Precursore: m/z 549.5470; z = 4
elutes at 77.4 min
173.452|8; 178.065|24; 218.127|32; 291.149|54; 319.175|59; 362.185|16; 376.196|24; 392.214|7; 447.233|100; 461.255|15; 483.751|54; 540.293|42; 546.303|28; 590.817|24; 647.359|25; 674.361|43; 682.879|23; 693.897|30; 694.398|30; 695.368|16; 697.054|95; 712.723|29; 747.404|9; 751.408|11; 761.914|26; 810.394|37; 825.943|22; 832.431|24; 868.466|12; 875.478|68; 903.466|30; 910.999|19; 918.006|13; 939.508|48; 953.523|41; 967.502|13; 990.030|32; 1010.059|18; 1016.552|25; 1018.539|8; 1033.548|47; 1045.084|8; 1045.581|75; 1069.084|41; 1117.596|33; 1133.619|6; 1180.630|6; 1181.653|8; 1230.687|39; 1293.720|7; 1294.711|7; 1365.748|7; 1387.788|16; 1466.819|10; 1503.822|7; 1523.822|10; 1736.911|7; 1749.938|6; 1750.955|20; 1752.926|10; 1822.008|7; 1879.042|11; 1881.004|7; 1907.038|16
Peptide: C[+57.0215]LAVHPDRITIATGQVAGTSK
Chance of being right: 99%
Formula: C93H159N29O30S; Precursor mass error: +2.8 ppm; Intensity explained: 77%; Bonds covered: 18 of 20; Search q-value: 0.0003; Taxon: Mus musculus
Peak annotations: [(178.065, "c1"), (218.127, "z2"), (291.149, "c2"), (319.175, "z3"), (362.185, "c3"), (376.196, "z4"), (392.214, "y4"), (447.233, "z5"), (461.255, "c4"), (483.751, "c8 2+"), (540.293, "c9 2+"), (546.303, "z6"), (590.817, "c10 2+"), (647.359, "c11 2+"), (674.361, "z7"), (682.879, "c12 2+"), (693.897, "z14 2+"), (694.398, "z14 2+ 13C"), (695.368, "c6"), (747.404, "y8"), (751.408, "z15 2+"), (761.914, "c14 2+"), (810.394, "c7"), (825.943, "c15 2+"), (832.431, "z9"), (868.466, "z17 2+"), (875.478, "c16 2+"), (903.466, "z10"), (910.999, "c17 2+"), (918.006, "z18 2+"), (939.508, "c18 2+"), (953.523, "z19 2+"), (990.030, "c19 2+"), (1010.059, "z20 2+"), (1016.552, "z11"), (1033.548, "c20 2+"), (1117.596, "z12"), (1133.619, "y12"), (1180.630, "c10"), (1230.687, "z13"), (1293.720, "c11"), (1387.788, "z14+H"), (1749.938, "c16"), (1907.038, "z19+H")]

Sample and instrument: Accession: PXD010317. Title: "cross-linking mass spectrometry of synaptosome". The material is from Mus musculus. Conditions of this sample: run type: fraction series; strain: C57BL/6; material: cerebellum; extract: synaptosome fraction; treatment: DSSO cross-linking; fraction: SCX fraction 18. Digestion protease: trypsin. The instrument in this experiment was LTQ Orbitrap Elite; ions were fragmented by ETD.